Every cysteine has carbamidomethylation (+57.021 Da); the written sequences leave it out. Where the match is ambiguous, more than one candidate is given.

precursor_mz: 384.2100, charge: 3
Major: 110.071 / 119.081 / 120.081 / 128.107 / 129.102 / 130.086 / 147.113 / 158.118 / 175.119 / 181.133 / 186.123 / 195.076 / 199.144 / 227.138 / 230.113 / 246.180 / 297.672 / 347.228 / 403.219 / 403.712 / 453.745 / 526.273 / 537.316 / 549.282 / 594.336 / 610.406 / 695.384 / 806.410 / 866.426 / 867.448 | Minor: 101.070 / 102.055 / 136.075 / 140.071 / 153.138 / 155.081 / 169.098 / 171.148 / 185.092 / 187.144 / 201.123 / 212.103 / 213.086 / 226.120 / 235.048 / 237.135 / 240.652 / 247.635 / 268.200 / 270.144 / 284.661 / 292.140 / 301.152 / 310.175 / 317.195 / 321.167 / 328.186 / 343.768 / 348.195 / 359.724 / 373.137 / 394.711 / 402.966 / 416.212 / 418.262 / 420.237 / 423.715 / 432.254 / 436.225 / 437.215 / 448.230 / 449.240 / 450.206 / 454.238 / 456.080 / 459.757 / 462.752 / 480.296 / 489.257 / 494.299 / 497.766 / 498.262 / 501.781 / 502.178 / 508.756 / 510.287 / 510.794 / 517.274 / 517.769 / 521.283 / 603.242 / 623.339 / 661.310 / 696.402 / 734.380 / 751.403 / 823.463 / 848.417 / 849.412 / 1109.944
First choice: VGKDQEFTVK
Confidence in the match: firm, 99%
Molecular formula: C51H83N13O17; Share of listed intensity explained: 33%; Backbone bonds with an ion: 9 of 9; Protein: Filamin-A (FLNA, P21333); Location: 985-994; Species: Homo sapiens
Identified fragments:
immonium Q 101.070
immonium E 102.055
immonium F 120.081
a2 129.102
y1-NH3 130.086
y1 147.113
y2 246.180
internal GKD 301.152
y3 347.228
internal DQE 373.137
y8-NH3^2+ 489.257
y4 494.299
y8^2+ 497.766
y9-H2O^2+ 517.274
y9^2+ 526.273
y5 623.339
y6-NH3 734.380
y6 751.403
y7-H2O 848.417
y7 866.426

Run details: The sample comes from Homo sapiens. Fragmentation was done with HCD.